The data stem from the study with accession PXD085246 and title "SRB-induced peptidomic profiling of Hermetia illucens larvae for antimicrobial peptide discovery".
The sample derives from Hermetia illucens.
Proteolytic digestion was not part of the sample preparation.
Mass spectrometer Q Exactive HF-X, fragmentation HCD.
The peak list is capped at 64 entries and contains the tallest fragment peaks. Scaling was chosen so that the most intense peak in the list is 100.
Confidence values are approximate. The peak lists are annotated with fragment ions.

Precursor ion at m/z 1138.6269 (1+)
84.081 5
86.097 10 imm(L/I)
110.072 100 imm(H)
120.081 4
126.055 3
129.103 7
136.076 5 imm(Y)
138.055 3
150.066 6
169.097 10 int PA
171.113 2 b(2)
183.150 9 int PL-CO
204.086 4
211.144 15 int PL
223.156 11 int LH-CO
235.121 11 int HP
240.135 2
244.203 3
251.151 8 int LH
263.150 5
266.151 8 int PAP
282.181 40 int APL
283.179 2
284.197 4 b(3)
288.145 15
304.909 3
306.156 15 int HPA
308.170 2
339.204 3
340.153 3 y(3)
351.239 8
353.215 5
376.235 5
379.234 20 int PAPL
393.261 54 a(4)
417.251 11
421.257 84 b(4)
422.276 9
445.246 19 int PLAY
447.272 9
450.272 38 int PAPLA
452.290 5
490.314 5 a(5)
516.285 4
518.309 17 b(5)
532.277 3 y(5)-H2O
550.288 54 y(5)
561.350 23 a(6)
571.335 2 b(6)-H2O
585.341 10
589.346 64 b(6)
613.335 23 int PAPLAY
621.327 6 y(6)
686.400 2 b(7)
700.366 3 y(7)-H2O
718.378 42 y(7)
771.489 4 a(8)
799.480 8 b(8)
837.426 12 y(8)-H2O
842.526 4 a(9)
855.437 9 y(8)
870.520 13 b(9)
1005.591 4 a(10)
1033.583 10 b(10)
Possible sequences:
1) GLLHPAPLAYS: 99%
Modified residues: none
Molecular formula: C54H83N13O14
Calculated mass: 1137.6182 Da
Precursor mass error: +1.2 ppm
Share of listed intensity explained: 86%
Bond coverage: 9 of 10
From protein: Larval cuticle protein A2B (HERILL_LOCUS6310, A0A7R8YT67)
Precursor neutral mass: 1137.620 Da
Residues whose order the peaks leave open: G1-L2